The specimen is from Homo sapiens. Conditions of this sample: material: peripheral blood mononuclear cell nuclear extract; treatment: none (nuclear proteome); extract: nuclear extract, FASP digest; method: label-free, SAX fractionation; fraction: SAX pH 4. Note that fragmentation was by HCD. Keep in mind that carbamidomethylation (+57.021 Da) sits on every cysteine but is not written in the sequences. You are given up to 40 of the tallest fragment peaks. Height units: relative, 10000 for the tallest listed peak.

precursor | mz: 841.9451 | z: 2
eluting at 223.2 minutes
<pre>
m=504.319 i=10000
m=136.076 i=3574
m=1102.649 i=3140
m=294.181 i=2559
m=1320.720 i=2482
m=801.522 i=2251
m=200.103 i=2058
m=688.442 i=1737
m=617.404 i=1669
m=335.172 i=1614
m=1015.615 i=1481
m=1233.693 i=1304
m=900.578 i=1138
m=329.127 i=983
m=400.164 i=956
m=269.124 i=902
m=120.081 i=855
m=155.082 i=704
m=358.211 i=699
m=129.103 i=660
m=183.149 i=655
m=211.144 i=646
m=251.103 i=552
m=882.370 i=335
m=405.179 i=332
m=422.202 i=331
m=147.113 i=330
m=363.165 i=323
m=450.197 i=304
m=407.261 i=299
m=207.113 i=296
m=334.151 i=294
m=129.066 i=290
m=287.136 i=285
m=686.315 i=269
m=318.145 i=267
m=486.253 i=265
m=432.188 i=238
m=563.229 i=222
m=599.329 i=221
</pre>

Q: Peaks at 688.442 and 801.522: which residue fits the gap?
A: The gap comes to 113.080. The residue that fits is leucine or isoleucine (L/I), residue mass 113.084.

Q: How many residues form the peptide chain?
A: It contains 16 residues.

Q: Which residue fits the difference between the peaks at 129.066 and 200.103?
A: Spacing 71.037 -> alanine (A), residue mass 71.037.

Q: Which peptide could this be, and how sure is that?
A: AGAYSMSDVLALPIFK
Match probability: 99%
Not ruled out: none in contention

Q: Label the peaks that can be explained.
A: imm F 120.081, b2 129.066, y1-H2O 129.103, imm Y 136.076, y1 147.113, int(LP-CO) 183.149, b3 200.103, int(LP) 211.144, int(YS) 251.103, y2 294.181, a4 335.172, int(PIF) 358.211, b4 363.165, y3 407.261, a5 422.202, b5-H2O 432.188, b5 450.197, y4 504.319, b6-H2O 563.229, y5 617.404, y6 688.442, y7 801.522, b9 882.370, y9 1015.615, y10 1102.649, y11 1233.693, y12 1320.720